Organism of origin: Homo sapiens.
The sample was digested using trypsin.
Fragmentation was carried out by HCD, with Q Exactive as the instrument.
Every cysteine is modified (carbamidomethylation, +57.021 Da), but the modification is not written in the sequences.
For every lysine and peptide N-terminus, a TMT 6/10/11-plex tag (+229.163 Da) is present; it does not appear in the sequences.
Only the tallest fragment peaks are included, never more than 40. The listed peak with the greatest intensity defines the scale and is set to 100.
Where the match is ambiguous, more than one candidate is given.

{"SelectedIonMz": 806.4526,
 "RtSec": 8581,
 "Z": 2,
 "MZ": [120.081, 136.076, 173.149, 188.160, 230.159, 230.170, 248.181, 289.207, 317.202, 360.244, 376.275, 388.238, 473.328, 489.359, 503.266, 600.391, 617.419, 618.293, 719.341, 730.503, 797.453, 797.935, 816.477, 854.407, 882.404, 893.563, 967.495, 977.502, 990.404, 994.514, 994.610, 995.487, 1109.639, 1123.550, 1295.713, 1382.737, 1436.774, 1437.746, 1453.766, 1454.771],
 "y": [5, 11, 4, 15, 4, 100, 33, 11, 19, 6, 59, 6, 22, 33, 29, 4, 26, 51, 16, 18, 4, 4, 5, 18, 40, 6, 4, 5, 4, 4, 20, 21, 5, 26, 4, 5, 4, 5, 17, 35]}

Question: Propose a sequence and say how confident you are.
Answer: SADDTYLQLK (prob. 99%)

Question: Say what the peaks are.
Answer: [(230.170, "intact tag"), (376.275, "y_1"), (618.293, "b_4"), (882.404, "b_6"), (489.359, "y_2"), (503.266, "b_3"), (617.419, "y_3"), (1123.550, "b_8"), (995.487, "b_7"), (994.610, "y_6"), (317.202, "b_1"), (854.407, "a_6"), (730.503, "y_4"), (719.341, "b_5"), (136.076, "imm Y"), (289.207, "a_1"), (893.563, "y_5"), (360.244, "a_2"), (388.238, "b_2"), (1109.639, "y_7"), (600.391, "y_3-NH3"), (967.495, "a_7"), (797.453, "prec-H2O^2"), (797.935, "prec-NH3^2"), (1295.713, "y_9")]

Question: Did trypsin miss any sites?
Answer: No.

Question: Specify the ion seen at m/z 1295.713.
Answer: At m/z 1295.713 the ion is y_9, which denotes the last 9 residues (ADDTYLQLK), charge 1+.

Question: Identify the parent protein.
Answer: Pleckstrin homology domain-containing family A member 7 (PLEKHA7, Q6IQ23), residues 651 to 660.

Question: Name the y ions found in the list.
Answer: y1, y2, y3, y4, y5, y6, y7 and y9.